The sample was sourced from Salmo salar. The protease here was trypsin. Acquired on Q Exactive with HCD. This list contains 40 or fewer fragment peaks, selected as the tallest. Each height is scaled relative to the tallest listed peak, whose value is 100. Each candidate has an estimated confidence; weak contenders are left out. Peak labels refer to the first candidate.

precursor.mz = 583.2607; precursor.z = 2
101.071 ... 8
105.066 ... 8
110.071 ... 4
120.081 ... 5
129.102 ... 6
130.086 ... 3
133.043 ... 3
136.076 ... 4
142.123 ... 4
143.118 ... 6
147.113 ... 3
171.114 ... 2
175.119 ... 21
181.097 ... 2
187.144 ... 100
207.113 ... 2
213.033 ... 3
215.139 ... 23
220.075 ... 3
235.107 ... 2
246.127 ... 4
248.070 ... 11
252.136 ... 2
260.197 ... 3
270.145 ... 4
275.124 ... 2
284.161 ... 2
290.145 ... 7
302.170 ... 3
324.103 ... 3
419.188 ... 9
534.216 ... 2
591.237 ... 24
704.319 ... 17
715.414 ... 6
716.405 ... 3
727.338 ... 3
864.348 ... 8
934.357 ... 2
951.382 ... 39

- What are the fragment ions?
  175.119 [y1] | 290.145 [y2] | 419.188 [y3] | 534.216 [y4] | 591.237 [y5] | 704.319 [y6] | 864.348 [y7] | 951.382 [y8] | 215.139 [b2] | 302.170 [b3] | 934.357 [y8-17] | 284.161 [b3-18] | 187.144 [a2] | 143.118 [int. LG-28] | 171.114 [int. LG] | 220.075 [int. SC[Carbamidomethyl]-28] | 248.070 [int. SC[Carbamidomethyl]] | 133.043 [immonium C(cam)]

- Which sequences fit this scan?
  TLSC[Carbamidomethyl]LGDEDR (0.99)

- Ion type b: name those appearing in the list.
  b2 and b3.

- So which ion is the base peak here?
  m/z 187.144 is assigned as a2, that is, the first 2 residues (TL), charge 1+, minus CO.

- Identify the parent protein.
  Urokinase plasminogen activator surface receptor isoform X1 (LOC106578012, A0ABM3DDF9), residues 154 to 163 (shared; other genes: 1).

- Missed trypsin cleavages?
  Missed sites: 0.